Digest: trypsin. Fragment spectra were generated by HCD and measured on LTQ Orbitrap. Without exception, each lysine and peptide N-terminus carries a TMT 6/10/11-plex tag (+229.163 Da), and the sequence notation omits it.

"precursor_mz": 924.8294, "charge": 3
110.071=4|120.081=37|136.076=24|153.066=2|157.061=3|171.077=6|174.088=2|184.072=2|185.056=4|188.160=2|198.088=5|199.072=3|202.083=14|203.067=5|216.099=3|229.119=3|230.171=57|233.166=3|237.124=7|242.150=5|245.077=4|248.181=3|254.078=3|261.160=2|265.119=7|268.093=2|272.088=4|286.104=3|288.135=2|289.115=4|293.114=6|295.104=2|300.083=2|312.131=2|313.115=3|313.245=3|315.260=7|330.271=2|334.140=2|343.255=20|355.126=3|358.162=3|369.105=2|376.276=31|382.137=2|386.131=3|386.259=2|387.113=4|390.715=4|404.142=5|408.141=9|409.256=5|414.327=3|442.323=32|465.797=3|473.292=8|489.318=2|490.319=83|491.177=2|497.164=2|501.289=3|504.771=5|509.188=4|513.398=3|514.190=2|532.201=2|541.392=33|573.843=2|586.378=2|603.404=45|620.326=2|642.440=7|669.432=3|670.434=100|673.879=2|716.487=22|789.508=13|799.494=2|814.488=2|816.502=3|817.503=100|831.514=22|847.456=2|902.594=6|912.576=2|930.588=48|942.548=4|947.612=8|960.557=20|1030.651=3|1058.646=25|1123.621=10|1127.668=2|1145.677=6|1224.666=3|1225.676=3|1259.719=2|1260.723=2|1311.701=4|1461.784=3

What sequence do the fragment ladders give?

Precursor: m/z 924.8294; charge: 3+; neutral mass: 2771.466 Da.

y series, read from the C-terminus, starting from water plus a proton (19.018):
y1 376.276: +357.258 = K(+229.16)
y2 490.319: +114.043 = N
y3 603.404: +113.085 = L/I
y4 716.487: +113.083 = L/I
y5 831.514: +115.027 = D
y6 960.557: +129.043 = E
y7 1123.621: +163.064 = Y
y8 1224.666: +101.045 = T
y9 1311.701: +87.035 = S
Last y ion to MH+: 1460.77 = a stretch that the mass alone does not identify

b series | from N-terminus | start H+ (1.007):
b1 343.255: +342.248 = L/I with the terminal +229.16
b2 442.323: +99.068 = V
b3 541.392: +99.069 = V
b4 670.434: +129.042 = E
b5 817.503: +147.069 = F
b6 930.588: +113.085 = L/I
b7 1058.646: +128.058 = Q
b8 1145.677: +87.031 = S
b9 1259.719: +114.042 = N
b11 1461.784: +202.065 = a gap that could be A + M, or C + V, or D + S

Result: LVVEFLQSN[202.065]STYEDLLNK, incomplete where a mass is shown. L is written for L/I.

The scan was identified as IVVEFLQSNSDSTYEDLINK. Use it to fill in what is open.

- SD: calculated 202.059, observed 202.065
The peptide's calculated mass is 2771.463 Da.

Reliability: firm
Fragment matches:
376.276 y1
490.319 y2
603.404 y3
716.487 y4
831.514 y5
960.557 y6
1123.621 y7
1224.666 y8
1311.701 y9
343.255 b1
442.323 b2
541.392 b3
670.434 b4
817.503 b5
930.588 b6
1058.646 b7
1145.677 b8
1259.719 b9
1461.784 b11
473.292 y2-NH3
586.378 y3-NH3
814.488 y5-NH3
942.548 y6-H2O
799.494 b5-H2O
912.576 b6-H2O
1127.668 b8-H2O
315.260 a1
414.327 a2
513.398 a3
642.440 a4
789.508 a5
902.594 a6
1030.651 a7
174.088 int(SN-CO)
184.072 int(SN-H2O)
185.056 int(SD-H2O)
198.088 int(QS-H2O)
202.083 int(SN)
203.067 int(SD)
216.099 int(QS)
229.119 int(VE)
233.166 int(FL-CO)
237.124 int(TY-CO)
242.150 int(LQ)
245.077 int(ED)
261.160 int(FL)
265.119 int(TY)
289.115 int(SNS)
293.114 int(YE)
358.162 int(EDL)
404.142 int(SNSD)
408.141 int(YED)
509.188 int(TYED)
120.081 Imm-F
136.076 Imm-Y
230.171 cleaved tag
1225.676 y8 isotope
1260.723 b9 isotope